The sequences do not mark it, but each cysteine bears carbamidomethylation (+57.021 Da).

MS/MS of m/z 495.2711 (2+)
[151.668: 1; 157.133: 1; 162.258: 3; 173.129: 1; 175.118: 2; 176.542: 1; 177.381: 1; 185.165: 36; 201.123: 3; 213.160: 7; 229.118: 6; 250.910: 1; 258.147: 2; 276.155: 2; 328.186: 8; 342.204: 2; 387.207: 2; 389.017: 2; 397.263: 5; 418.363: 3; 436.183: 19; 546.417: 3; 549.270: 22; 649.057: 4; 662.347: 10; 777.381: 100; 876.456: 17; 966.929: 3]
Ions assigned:
276.155 y2 +EK
436.183 y3 +C
549.270 y4 +I
777.381 y6 +DI
876.456 y7 +V
213.160 b2 +LV
328.186 b3 +D
258.147 y2-H2O
185.165 a2
201.123 int DI-CO
229.118 int DI
342.204 int DII
387.207 int IIC
Peptide: LVDIICEK - 99%
Mods: only the fixed ones | Calculated mass: 988.5263 Da | Bonds covered: 6 of 7 | Neutral mass: 988.528 Da | Order not shown by the fragments: E7-K8

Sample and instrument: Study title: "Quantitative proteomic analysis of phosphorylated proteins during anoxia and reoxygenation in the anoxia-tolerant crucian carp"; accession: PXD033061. The origin of the sample is Carassius carassius. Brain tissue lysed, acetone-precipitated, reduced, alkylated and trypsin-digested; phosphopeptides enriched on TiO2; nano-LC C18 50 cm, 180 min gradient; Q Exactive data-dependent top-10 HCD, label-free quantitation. Experimental condition: material: brain; extract: phosphopeptides (TiO2 enrichment). The digestion used trypsin. The mass spectrometer was Q Exactive.